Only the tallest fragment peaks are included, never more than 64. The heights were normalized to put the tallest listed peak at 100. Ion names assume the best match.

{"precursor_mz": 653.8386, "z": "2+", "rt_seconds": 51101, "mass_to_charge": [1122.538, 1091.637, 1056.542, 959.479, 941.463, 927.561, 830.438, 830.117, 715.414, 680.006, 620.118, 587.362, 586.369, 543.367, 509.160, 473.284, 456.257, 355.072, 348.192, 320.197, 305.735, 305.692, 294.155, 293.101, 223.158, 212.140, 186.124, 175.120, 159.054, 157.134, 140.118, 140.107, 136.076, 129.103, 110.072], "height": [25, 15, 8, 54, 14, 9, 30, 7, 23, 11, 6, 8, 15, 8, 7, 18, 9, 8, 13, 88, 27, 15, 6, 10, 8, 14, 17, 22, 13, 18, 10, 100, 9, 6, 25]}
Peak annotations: {"a2": 320.197, "y7": 959.479, "y6": 830.438, "y8": 1122.538, "y5": 715.414, "y1": 175.120, "a1": 157.134, "y3": 473.284, "y4": 586.369, "y7-H2O": 941.463, "b2": 348.192, "y3-NH3": 456.257, "Y immonium": 136.076}
Ranked matches: {"K[Propionyl]YEDEINK[Propionyl]R": "90%"}
Modified residues: propionylation on K1 and propionylation on K8
Formula: C57H91N15O20
Theoretical neutral mass: 1305.6565 Da
Precursor mass error: +4.7 ppm
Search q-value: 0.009
Precursor neutral mass: 1305.663 Da
Order taken from the database: N7-K8

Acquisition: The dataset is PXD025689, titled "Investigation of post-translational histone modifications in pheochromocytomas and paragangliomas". Organism: Homo sapiens. FFPE sections laser-microdissected; histones enriched, spiked with heavy super-SILAC histone standard, SDS-PAGE, propionylation, in-gel trypsin digestion, phenyl isocyanate derivatisation; nano-RP C18 50-min gradient on Q Exactive HF, DDA top10 HCD. The sample: extract: histone enrichment, propionylation and phenyl isocyanate derivatisation. Protein cleavage by trypsin. What were the spectra measured on? Q Exactive HF.